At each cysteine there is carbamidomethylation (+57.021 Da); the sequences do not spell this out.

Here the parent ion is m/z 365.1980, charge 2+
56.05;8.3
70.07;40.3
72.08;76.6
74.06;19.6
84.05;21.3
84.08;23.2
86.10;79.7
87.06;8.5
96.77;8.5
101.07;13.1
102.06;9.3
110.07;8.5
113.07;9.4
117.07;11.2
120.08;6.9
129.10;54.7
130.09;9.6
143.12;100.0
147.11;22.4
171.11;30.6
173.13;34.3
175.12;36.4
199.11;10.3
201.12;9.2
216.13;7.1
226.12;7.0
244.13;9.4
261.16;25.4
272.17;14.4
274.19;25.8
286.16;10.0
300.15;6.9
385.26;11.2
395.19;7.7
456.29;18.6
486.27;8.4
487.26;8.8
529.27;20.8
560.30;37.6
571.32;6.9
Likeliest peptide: SALADPR
Certainty: 90%
Also possible: none in contention
PTMs: none
Formula: C30H52N10O11
Theoretical neutral mass: 728.3817 Da
Matched intensity: 22%
Backbone bonds with an ion: 3 of 6
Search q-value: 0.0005
Measured neutral mass: 728.381 Da
Labelled peaks:
86.10  Imm-L/I
70.07  Imm-P
175.12  y1
272.17  y2
286.16  y5^2
300.15  internal LAD
571.32  y5

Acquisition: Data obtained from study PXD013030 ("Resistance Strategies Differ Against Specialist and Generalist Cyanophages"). The sample: organism: Synechococcus; treatment: cyanophage infection. Digested with trypsin. Data were collected with HCD fragmentation on Q Exactive.